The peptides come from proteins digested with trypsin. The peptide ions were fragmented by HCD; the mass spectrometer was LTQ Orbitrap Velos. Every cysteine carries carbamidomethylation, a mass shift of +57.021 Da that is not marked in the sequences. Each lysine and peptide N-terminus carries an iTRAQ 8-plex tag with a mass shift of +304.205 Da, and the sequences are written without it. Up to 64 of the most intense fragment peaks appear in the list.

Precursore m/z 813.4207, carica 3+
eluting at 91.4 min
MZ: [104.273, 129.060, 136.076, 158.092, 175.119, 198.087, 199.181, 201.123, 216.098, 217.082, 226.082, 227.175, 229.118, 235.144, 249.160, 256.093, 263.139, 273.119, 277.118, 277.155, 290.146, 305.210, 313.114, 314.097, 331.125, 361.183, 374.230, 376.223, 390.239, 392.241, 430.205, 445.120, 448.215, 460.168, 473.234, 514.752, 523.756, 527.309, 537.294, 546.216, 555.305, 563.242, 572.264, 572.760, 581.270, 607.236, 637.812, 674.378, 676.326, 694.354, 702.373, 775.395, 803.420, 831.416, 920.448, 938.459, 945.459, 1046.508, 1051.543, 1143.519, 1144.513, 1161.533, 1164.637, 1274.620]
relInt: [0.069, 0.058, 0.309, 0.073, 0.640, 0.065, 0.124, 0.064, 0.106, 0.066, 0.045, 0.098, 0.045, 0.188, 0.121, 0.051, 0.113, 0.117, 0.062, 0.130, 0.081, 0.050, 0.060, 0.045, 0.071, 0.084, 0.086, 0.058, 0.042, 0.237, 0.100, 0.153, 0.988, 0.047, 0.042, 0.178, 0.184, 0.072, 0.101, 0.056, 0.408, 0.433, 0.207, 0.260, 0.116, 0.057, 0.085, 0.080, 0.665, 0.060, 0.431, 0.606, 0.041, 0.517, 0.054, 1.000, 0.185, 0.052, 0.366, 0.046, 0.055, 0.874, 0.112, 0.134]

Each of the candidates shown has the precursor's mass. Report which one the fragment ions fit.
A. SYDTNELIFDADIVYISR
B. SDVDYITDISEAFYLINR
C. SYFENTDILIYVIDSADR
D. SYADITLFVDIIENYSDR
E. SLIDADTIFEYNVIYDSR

C, SYFENTDILIYVIDSADR. Totals of matched b and y ions: 4 for A, 2 for B, 17 for C, 4 for D and 2 for E.

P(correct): 99%
Annotated peaks: 175.12 -> y1, 290.15 -> y2, 361.18 -> y3, 448.22 -> y4, 563.24 -> y5, 676.33 -> y6, 775.40 -> y7, 938.46 -> y8, 1051.54 -> y9, 392.24 -> b1, 555.31 -> b2, 702.37 -> b3, 831.42 -> b4, 945.46 -> b5, 1046.51 -> b6, 1161.53 -> b7, 1274.62 -> b8, 158.09 -> y1-NH3, 273.12 -> y2-NH3, 430.21 -> y4-H2O, 216.10 -> y4-NH3^2, 546.22 -> y5-NH3, 920.45 -> y8-H2O, 537.29 -> b2-H2O, 1143.52 -> b7-H2O, 1144.51 -> b7-NH3, 527.31 -> a2, 674.38 -> a3, 803.42 -> a4, 199.18 -> internal IL-CO, 201.12 -> internal DI-CO, 217.08 -> internal TD, 227.18 -> internal IL, 229.12 -> internal DI, 235.14 -> internal YV-CO, 249.16 -> internal IY-CO, 263.14 -> internal YV, 277.12 -> internal FE, 277.16 -> internal IY, 313.11 -> internal NTD-H2O, 331.13 -> internal NTD, 376.22 -> internal IYV, 390.24 -> internal LIY, 460.17 -> internal ENTD, 136.08 -> imm Y, 305.21 -> cleaved tag